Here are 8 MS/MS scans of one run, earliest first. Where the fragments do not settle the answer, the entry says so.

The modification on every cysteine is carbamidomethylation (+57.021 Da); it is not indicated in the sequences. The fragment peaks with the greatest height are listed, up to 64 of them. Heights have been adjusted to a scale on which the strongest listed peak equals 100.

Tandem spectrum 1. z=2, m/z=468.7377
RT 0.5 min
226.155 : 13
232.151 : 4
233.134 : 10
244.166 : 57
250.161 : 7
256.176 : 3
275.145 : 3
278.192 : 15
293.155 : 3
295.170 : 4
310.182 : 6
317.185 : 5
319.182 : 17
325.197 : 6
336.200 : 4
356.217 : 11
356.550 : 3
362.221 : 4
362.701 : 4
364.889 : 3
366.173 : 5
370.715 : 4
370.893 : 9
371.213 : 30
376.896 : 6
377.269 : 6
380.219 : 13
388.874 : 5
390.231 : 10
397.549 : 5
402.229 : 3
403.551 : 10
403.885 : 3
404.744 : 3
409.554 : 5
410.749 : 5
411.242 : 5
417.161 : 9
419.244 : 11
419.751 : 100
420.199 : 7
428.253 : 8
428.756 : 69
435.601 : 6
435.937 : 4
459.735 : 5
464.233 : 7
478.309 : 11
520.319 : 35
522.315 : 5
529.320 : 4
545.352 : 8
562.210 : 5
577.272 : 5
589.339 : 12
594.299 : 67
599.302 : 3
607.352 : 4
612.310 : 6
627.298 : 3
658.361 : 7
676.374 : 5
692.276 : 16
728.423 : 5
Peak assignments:
mz,ion
232.151,b2-18
233.134,b2-17
250.161,b2
293.155,y2-17
295.170,y5-98^2+
310.182,y2
319.182,b3-98
417.161,b3
419.751,precursor-98^2+
459.735,precursor-18^2+
520.319,y4
529.320,b5-98
589.339,y5-98
599.302,a5
627.298,b5
658.361,b6-98
ID: SR[+6.0201]S[+79.9663]PIER[+6.0201]
Conf.: 0.95
Lower-ranked matches: -
Modifications: a heavy SILAC label on R2, phosphorylation on S3 and a heavy SILAC label on R7 | Molecular formula: C22[13C]12H62N13O15P | Error: -2.1 ppm | Bond coverage: 3 of 6 | Protein: Transcription cofactor vestigial-like protein 4 (VGLL4, Q14135)

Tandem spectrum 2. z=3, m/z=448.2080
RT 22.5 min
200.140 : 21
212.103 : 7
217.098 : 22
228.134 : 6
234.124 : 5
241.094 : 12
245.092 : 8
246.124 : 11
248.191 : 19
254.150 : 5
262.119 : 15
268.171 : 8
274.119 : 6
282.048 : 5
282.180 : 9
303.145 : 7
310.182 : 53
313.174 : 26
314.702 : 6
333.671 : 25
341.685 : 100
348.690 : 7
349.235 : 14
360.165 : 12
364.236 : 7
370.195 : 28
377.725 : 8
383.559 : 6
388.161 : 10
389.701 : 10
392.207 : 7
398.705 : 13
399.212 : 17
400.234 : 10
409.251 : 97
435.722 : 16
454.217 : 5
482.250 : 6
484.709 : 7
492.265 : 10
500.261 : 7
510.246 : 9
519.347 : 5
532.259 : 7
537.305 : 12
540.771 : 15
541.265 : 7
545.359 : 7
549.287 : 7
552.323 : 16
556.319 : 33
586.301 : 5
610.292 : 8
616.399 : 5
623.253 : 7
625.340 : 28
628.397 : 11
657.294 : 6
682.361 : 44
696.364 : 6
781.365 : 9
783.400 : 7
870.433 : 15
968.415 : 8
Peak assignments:
mz,ion
234.124,a2
245.092,b2-17
248.191,y2
262.119,b2
348.690,y6-98^2+
392.207,y7-98^2+
435.722,y8-98^2+
484.709,y8^2+
492.265,y9-98^2+
549.287,y10-98^2+
657.294,y5
783.400,y7-98
870.433,y8-98
968.415,y8
ID: FNISSHNQS[+79.9663]PK[+4.0251]
Conf.: 0.90
Lower-ranked matches: -
Modifications: phosphorylation on S9 and a SILAC label on K11 | Molecular formula: C54H80[2H]4N17O21P | Error: +0.4 ppm | Bond coverage: 4 of 10 | Protein: Anaphase-promoting complex subunit 1 (ANAPC1, Q9H1A4)

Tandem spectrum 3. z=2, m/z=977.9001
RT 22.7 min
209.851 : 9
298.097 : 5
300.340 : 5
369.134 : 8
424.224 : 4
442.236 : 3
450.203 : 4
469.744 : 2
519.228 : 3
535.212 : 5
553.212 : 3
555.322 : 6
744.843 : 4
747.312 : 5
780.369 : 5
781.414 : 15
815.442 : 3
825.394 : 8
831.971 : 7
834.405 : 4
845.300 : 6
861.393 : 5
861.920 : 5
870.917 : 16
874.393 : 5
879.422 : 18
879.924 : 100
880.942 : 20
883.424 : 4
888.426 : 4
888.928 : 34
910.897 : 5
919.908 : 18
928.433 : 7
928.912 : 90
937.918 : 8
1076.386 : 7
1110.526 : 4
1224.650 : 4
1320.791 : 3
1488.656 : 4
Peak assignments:
mz,ion
298.097,b2
369.134,b3
424.224,y4-18
442.236,y4
535.212,b5-98
555.322,y5
744.843,y13-98^2+
780.369,y14-98^2+
781.414,y7
928.912,precursor-98^2+
1110.526,y9
ID: HCAPS[+79.9663]PDR[+6.0201]S[+79.9663]PELSSSR[+6.0201]
Conf.: 0.90
Lower-ranked matches: -
Modifications: phosphorylation on S5, a heavy SILAC label on R8, phosphorylation on S9 and a heavy SILAC label on R16 | Molecular formula: C59[13C]12H117N25O33P2S | Error: +0.6 ppm | Bond coverage: 6 of 15 | Protein: RNA-binding protein 15 (RBM15, Q96T37)

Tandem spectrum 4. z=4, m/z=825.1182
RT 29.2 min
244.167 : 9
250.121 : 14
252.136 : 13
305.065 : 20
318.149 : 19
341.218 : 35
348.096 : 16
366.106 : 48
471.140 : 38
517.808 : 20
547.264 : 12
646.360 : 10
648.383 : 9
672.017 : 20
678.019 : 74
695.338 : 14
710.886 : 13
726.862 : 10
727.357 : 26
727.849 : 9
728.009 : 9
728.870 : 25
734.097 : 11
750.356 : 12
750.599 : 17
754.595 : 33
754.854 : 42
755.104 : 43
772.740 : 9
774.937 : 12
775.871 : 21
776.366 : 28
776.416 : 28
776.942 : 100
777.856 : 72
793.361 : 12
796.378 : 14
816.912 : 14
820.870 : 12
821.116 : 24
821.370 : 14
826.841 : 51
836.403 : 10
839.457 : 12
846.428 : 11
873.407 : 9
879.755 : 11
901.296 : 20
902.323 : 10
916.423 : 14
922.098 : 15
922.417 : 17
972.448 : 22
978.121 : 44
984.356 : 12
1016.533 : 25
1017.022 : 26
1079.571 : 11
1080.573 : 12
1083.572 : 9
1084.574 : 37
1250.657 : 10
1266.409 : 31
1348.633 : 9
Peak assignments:
mz,ion
244.167,y2
341.218,y3
348.096,b3-18
366.106,b3
517.808,y10^2+
646.360,y13^2+
678.019,y19^3+
710.886,y14^2+
774.937,y15^2+
820.870,precursor-17^4+
821.116,precursor-17^4+ isotope
821.370,precursor-17^4+ 2nd isotope
839.457,y16^2+
922.098,y25^3+
978.121,y27^3+
1016.533,y19^2+
1266.409,b11
ID: PST[+79.9663]PAEEDEDDPEQEKEAGEPGRPGTKPPK
Conf.: 0.55
Lower-ranked matches: PS[+79.9663]TPAEEDEDDPEQEKEAGEPGRPGTKPPK (0.30)
The site of the modification is ambiguous.
Protein: Histone-lysine N-methyltransferase SETD1A (SETD1A, O15047)

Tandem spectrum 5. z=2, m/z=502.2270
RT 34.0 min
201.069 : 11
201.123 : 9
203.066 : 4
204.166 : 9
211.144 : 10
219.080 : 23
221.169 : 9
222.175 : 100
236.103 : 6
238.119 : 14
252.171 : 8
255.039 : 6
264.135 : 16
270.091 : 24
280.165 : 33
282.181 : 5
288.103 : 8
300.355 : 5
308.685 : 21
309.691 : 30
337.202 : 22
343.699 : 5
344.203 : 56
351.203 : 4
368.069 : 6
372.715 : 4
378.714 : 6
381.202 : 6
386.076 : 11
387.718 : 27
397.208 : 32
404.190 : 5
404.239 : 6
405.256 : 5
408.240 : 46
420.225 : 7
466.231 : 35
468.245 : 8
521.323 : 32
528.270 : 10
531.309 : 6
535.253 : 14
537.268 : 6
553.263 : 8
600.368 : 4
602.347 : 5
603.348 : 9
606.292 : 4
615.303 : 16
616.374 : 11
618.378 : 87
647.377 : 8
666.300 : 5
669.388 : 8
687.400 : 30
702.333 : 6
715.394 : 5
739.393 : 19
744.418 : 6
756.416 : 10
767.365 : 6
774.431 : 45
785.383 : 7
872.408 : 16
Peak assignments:
mz,ion
201.069,b2-18
204.166,y2-18
211.144,internal-PL
219.080,b2
222.175,y2
255.039,internal-SS[+79.9663]
282.181,internal-PLA
288.103,b3-98
309.691,y6^2+
337.202,y3
344.203,y7-98^2+
368.069,b3-18
386.076,b3
387.718,y8-98^2+
397.208,internal-PLAD
408.240,y4
468.245,internal-PLADA
521.323,y5
600.368,y6-18
618.378,y6
687.400,y7-98
767.365,y7-18
774.431,y8-98
785.383,y7
872.408,y8
ID: MSS[+79.9663]PLADAK[+4.0251]
Conf.: 0.99
Lower-ranked matches: -
Modifications: phosphorylation on S3 and a SILAC label on K9 | Molecular formula: C38H63[2H]4N10O17PS | Error: -0.1 ppm | Bond coverage: 7 of 8 | Protein: Nuclear pore complex protein Nup153 (NUP153, P49790)

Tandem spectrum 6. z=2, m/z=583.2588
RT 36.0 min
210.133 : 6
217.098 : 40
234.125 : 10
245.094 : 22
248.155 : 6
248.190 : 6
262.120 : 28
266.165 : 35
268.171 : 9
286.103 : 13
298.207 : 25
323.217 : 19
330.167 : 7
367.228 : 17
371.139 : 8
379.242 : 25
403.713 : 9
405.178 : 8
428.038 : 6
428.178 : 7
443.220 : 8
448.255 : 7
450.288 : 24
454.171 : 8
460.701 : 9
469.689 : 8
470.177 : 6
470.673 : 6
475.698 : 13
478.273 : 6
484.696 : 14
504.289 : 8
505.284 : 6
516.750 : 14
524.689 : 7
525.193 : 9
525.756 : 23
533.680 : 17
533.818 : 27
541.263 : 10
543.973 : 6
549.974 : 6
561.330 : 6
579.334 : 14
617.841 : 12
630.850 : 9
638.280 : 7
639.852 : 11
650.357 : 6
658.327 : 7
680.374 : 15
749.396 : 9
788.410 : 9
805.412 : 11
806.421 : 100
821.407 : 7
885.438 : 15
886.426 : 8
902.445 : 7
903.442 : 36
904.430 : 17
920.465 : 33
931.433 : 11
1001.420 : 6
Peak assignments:
mz,ion
234.125,a2
245.094,b2-17
248.155,y2-18
262.120,b2
266.165,y2
379.242,y3
403.713,y8-98^2+
450.288,y4
579.334,y5
680.374,y6
749.396,y7-98
806.421,y8-98
920.465,y9-98
1001.420,y9-17
ID: FNGS[+79.9663]TEALDK[+4.0251]
Conf.: 0.98
Lower-ranked matches: -
Modifications: phosphorylation on S4 and a SILAC label on K10 | Molecular formula: C46H69[2H]4N12O21P | Error: +2.4 ppm | Bond coverage: 6 of 9 | Protein: Neurabin-2 (PPP1R9B, Q96SB3)

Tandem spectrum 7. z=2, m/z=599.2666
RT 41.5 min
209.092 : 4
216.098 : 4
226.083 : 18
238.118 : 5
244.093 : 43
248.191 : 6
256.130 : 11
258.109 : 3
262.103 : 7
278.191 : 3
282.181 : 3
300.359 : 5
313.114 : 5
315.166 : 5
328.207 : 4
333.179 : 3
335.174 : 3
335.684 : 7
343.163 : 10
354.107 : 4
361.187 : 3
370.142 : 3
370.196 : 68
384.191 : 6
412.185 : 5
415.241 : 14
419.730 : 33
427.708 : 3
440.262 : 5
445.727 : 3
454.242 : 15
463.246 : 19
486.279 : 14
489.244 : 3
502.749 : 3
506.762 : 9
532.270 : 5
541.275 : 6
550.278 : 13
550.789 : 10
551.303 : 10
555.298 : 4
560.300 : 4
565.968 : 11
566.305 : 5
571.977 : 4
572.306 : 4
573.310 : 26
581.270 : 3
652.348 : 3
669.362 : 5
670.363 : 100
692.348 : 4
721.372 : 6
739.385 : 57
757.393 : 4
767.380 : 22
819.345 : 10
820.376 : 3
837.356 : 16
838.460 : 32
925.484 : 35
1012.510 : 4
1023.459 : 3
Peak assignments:
mz,ion
238.118,internal-PSA-18
244.093,b3-18
256.130,internal-PSA
262.103,b3
328.207,y2
335.684,y6^2+
343.163,b4-18
354.107,internal-SVS[+79.9663]
370.196,y7-98^2+
415.241,y3
419.730,y8-98^2+
463.246,y9-98^2+
486.279,y4
506.762,y10-98^2+
550.278,precursor-98^2+
555.298,y5-18
573.310,y5
652.348,y6-18
670.363,y6
739.385,y7-98
819.345,y7-18
837.356,y7
838.460,y8-98
925.484,y9-98
1012.510,y10-98
1023.459,y9
ID: SSSVS[+79.9663]PSASFR[+6.0201]
Conf.: 0.99
Lower-ranked matches: -
Modifications: phosphorylation on S5 and a heavy SILAC label on R11 | Molecular formula: C40[13C]6H75N14O21P | Error: +1.4 ppm | Bond coverage: 8 of 10 | Protein: Transducin-like enhancer protein 4 (TLE4, Q04727)

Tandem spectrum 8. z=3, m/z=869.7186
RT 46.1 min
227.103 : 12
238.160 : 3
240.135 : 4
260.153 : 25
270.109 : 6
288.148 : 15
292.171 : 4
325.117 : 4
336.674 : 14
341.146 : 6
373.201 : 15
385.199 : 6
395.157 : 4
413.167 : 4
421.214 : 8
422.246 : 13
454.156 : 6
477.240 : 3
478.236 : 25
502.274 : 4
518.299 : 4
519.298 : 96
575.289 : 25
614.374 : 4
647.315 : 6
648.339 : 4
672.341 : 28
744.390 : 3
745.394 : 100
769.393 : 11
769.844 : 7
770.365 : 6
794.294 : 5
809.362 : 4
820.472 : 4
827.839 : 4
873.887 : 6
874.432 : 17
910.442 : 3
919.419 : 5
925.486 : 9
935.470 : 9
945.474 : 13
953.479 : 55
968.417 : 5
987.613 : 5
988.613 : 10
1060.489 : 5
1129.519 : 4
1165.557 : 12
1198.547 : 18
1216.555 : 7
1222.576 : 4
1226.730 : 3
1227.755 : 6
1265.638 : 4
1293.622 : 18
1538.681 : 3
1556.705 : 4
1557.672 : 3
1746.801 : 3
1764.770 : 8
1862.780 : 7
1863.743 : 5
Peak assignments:
mz,ion
227.103,internal-EP
238.160,y2
260.153,y5^2+
270.109,internal-PDG
288.148,b5^2+
292.171,b2
336.674,b6^2+
341.146,internal-PDGA
373.201,y7^2+
385.199,b7^2+
413.167,internal-EEGP
421.214,b3
422.246,y4
477.240,b9^2+
478.236,b4
502.274,y5-17
519.298,y5
575.289,b5
647.315,b13^2+
648.339,y6
672.341,b6
745.394,y7
769.393,b7
827.839,y16^2+
874.432,y8
919.419,y19-98^2+
925.486,a9
935.470,b9-18
945.474,y9
953.479,b9
1129.519,y11-98
1165.557,b11
1216.555,y12-98
1222.576,b12
1293.622,b13
1556.705,y16-98
1764.770,b18-98
ID: R[+6.0201]EEGPPPPSPDGASS[+79.9663]DAEPEPPSGR[+6.0201]
Conf.: 0.75
Lower-ranked matches: R[+6.0201]EEGPPPPSPDGAS[+79.9663]SDAEPEPPSGR[+6.0201] (0.20)
The site of the modification is ambiguous.
Protein: Structural maintenance of chromosomes protein 4 (SMC4, Q9NTJ3)

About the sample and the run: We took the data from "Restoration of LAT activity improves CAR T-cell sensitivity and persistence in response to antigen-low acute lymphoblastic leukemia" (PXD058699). organism=Homo sapiens. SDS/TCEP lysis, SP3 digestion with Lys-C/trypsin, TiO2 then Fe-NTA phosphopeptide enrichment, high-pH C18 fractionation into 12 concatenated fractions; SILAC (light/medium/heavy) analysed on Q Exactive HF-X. Experimental condition: strain: Jurkat (CD22BBz CAR clone) co-incubated with NALM6; material: cells; time: 15 min co-incubation; extract: phosphopeptides (TiO2 and Fe-NTA enrichment); fraction: high pH fraction 6. Protease: trypsin. Acquisition: HCD on Q Exactive HF-X.